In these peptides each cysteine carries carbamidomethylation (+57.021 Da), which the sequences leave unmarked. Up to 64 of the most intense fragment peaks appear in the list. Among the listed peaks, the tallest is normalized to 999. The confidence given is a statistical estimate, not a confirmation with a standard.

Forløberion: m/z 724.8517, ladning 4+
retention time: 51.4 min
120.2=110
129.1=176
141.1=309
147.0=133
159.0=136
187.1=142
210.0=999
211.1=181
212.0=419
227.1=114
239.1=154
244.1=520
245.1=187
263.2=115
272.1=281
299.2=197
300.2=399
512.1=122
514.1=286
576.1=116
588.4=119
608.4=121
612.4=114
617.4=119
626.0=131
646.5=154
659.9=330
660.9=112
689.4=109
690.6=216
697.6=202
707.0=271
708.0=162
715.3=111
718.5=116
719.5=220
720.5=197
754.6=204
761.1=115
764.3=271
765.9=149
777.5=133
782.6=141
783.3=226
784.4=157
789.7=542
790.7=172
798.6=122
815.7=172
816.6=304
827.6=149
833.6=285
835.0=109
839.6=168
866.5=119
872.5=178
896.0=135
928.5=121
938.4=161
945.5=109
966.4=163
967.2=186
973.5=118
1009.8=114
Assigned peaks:
- 147.0: y1 +Q
- 244.1: y2 +P
- 754.6: y12++
- 839.6: y14++ +LG
- 896.0: y15++ +L
- 945.5: y16++ +V
- 1009.8: y17++ +Q
- 789.7: y20+++ +PNH
- 300.2: b2 +LW
- 872.5: b15++
- 129.1: y1-H2O
- 227.1: y2-NH3
- 272.1: a2
- 159.0: immonium W
Match: LWVMPNHQVLLGPEEDQDHIYHPQ via the M+1 peak (85%)
Chemical formula: C131H191N35O38S
Matched intensity: 25%
Backbone bonds with an ion: 10 of 23
Protein match: Proline-rich acidic protein 1 (PRAP1, Q96NZ9)
Residues: 128-151
Order taken from the database: L1-W2, V3-M4, P5-H7, L11-G12, P13-E15, D16-H22

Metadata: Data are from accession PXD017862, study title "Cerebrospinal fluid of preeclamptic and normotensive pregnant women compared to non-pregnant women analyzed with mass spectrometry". The biological source of the sample is Homo sapiens. The study asks whether pregnancy-related proteins in cerebrospinal fluid are associated with preeclampsia. CSF collected at spinal anesthesia from preeclamptic women, normotensive pregnant women and non-pregnant women was compared by label-free proteomics. Recorded for this sample: material: cerebrospinal fluid. Proteins were cut into peptides with trypsin. Spectra were recorded on Orbitrap Fusion Lumos using HCD fragmentation. Low-resolution MS/MS; allow 0.5 m/z on fragment masses.